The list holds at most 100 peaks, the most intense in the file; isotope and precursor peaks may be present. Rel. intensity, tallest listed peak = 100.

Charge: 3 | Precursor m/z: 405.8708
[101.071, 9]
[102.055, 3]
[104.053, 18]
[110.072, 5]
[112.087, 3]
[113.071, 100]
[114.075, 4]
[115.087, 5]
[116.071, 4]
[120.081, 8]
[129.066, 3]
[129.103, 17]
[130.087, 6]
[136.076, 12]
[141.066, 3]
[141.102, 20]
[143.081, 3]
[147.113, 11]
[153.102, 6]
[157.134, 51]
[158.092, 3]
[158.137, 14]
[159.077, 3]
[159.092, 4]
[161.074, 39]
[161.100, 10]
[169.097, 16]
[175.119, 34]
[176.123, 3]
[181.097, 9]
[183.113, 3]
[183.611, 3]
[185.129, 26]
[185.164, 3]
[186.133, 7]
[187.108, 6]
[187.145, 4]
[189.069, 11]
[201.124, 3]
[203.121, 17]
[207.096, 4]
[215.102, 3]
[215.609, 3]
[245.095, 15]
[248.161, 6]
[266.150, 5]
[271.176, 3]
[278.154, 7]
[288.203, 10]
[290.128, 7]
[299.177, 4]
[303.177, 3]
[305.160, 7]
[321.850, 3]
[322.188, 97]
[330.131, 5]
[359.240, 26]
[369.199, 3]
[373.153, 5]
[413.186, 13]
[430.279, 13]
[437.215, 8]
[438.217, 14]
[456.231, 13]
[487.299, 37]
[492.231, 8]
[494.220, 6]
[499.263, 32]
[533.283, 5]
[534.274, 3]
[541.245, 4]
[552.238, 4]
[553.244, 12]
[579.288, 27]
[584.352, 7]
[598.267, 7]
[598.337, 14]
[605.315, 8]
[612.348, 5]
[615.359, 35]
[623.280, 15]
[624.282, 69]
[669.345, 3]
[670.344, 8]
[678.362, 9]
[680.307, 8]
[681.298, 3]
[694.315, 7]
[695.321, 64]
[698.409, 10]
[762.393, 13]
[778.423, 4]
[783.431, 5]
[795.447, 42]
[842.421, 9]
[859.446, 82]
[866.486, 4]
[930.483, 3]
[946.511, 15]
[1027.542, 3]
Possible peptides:
- GMPAPM[Oxidation]QGAALR, 99%
Calculated mass: 1214.5900 Da
Intensity explained: 33%
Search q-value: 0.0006
Protein: Sodium stibogluconate resistance protein (Tb07.27E10.660, Q57ZF5)
Organism: Trypanosoma brucei
Precursor neutral mass: 1214.591 Da
Residues whose order the peaks leave open: G1-M2
Fragment matches: immonium Q 101.071, immonium M 104.053, immonium R-NH3 112.087, y1-NH3 158.092, a2 161.074, y1 175.119, y1 iso1 176.123, b2 189.069, internal PAP 266.150, y2-NH3 271.176, y2 288.203, y3 359.240, internal PM[Oxidation]Q 373.153, internal PAPM[Oxidation] 413.186, y4 430.279, y5 487.299, internal PAPM[Oxidation]Q 541.245, internal PAPM[Oxidation]QG 598.267, y6-NH3 598.337, y6 615.359, y7 762.393, y8-CH4SO 795.447, y8-NH3 842.421, y8 859.446, y9-CH4SO 866.486, y9 930.483, y10 1027.542

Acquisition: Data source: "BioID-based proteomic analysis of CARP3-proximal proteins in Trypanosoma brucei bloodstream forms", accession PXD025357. Sample: Trypanosoma brucei. The sample: material: cells; time: bloodstream form. For digestion, trypsin was used. The instrument in this experiment was Q Exactive. Charge deconvolution was applied to those fragments whose charge was readable.